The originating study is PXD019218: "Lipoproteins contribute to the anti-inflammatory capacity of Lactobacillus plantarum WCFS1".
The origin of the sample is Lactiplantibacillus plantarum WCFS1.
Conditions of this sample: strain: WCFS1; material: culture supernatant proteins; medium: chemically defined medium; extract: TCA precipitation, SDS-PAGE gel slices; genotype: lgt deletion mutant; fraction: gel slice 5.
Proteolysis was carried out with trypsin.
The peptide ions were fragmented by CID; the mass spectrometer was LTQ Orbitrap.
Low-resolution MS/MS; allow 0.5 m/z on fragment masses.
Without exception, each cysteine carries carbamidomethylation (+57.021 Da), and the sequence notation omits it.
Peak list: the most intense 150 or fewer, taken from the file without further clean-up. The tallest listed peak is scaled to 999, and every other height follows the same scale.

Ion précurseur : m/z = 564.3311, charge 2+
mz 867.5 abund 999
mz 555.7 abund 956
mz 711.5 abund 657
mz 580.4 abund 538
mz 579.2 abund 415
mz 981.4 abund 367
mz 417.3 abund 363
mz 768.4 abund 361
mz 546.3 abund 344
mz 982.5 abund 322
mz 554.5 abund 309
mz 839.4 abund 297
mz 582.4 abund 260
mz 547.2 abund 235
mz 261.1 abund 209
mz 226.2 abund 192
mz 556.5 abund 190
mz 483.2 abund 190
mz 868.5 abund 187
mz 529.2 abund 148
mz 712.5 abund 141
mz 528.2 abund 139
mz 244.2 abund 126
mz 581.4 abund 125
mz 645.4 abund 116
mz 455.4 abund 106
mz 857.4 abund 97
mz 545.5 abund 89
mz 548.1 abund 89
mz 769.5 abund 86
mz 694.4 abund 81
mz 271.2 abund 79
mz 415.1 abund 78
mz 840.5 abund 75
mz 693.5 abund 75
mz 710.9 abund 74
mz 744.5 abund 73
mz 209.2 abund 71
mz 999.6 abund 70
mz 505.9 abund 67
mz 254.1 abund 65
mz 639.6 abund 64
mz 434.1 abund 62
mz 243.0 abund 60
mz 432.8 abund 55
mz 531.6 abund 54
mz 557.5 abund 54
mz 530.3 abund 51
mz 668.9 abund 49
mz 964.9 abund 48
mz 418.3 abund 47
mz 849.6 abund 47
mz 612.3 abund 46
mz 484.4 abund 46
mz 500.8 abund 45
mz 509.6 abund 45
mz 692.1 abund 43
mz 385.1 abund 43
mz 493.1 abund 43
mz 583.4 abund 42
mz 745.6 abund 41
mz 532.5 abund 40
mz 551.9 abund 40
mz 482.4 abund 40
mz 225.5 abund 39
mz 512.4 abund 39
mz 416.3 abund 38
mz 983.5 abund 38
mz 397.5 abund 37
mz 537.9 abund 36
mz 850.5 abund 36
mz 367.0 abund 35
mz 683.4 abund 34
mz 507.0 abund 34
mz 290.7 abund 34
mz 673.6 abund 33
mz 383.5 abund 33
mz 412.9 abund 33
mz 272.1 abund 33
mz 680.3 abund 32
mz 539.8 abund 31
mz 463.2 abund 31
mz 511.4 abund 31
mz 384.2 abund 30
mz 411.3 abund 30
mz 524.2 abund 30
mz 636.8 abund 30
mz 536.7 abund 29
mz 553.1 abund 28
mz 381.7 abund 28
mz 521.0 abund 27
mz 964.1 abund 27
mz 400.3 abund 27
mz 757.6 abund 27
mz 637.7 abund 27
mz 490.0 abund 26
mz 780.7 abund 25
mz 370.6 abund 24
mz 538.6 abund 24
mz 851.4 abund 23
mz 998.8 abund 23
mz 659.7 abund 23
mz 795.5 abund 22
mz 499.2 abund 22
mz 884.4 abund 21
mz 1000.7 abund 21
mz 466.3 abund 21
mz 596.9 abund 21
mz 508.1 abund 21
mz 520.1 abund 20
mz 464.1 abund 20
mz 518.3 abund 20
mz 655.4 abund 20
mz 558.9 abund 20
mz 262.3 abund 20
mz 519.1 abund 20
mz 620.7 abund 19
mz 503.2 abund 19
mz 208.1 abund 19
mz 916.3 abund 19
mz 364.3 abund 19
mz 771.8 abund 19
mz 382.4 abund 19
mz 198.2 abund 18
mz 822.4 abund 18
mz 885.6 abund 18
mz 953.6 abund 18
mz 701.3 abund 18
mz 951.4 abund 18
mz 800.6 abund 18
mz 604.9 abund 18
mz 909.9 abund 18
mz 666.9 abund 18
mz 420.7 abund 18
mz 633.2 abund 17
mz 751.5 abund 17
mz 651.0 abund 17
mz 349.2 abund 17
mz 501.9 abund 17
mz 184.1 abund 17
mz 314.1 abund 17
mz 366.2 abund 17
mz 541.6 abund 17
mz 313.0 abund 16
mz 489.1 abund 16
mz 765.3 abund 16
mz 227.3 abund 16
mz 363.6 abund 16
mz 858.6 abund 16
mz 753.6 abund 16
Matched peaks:
244.2,y2-17
254.1,b2-17
261.1,y2
271.2,b2
384.2,b3
400.3,y4-17
417.3,y4
418.3,y4 13C
455.4,a4
466.3,b4-17
483.2,b4
528.2,y5-18
529.2,y5-17
530.3,y5-17 13C
546.3,y5
555.7,precursor-18^2+
582.4,b5
583.4,b5 13C
645.4,y6
693.5,b6-18
694.4,b6-17
711.5,b6
712.5,b6 13C
744.5,y7
745.6,y7 13C
768.4,b7
769.5,b7 13C
839.4,y8-18 or a8
857.4,y8
858.6,y8 13C
867.5,b8
868.5,b8 13C
981.4,b9
Putative peptide: NRIVVEGVNK, almost certain
Modified residues: none
Molecular formula: C48H86N16O15
Calculated mass: 1126.6459 Da
Share of listed intensity explained: 54%
Taxon: Lactiplantibacillus plantarum
Order not shown by the fragments: N1-R2